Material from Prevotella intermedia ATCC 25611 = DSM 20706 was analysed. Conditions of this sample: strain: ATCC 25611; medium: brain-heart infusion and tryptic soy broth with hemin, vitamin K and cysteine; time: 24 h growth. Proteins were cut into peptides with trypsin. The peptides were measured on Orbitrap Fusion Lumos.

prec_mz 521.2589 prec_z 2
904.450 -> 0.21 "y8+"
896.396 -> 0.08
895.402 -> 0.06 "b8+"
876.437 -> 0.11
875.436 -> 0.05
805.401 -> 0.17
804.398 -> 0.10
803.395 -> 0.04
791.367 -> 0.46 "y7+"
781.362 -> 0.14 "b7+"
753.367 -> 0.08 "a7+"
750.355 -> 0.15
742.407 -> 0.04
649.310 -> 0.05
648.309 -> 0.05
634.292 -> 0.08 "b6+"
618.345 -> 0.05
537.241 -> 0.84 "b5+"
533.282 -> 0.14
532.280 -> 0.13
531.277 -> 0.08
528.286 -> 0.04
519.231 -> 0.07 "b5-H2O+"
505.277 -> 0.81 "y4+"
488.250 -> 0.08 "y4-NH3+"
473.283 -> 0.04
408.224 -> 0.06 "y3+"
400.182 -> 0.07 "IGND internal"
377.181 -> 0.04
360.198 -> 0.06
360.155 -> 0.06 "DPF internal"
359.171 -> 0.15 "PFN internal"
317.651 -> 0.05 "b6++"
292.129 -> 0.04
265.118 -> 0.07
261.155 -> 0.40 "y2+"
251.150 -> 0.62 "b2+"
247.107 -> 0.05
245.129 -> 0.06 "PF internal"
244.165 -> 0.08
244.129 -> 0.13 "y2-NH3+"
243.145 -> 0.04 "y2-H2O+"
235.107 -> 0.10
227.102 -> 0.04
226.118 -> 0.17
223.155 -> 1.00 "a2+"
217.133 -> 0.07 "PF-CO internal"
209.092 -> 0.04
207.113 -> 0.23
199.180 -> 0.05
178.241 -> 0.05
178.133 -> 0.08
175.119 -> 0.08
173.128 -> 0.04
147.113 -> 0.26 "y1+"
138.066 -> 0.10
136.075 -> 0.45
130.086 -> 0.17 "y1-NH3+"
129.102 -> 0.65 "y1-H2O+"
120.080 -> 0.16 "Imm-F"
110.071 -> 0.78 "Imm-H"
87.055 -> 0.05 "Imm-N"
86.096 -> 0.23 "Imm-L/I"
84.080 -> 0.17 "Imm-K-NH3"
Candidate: HIGNDPFNK (0.99)
Modified residues: none; Monoisotopic mass: 1040.5039 Da; Mass error: -0.7 ppm; Share of listed intensity explained: 72%; Cleavages seen: 6 of 8; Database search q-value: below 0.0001; Precursor neutral mass: 1040.503 Da